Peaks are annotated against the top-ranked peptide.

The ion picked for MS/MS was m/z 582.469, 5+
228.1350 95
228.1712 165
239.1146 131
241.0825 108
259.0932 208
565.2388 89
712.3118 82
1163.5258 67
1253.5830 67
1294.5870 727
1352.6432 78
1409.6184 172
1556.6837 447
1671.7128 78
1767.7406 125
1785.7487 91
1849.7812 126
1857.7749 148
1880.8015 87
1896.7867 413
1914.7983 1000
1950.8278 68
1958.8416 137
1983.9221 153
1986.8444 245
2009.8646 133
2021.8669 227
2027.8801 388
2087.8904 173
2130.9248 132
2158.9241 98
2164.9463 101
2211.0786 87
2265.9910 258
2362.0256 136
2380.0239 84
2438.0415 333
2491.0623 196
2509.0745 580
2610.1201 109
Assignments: no assignments
Peptide: no reliable match

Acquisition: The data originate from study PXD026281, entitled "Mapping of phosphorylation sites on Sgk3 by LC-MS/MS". The origin of the sample is Homo sapiens. Proteolysis was carried out with Glu-C. The mass spectrometer was Q Exactive. The software merged each recognised isotope cluster into one peak at charge 1.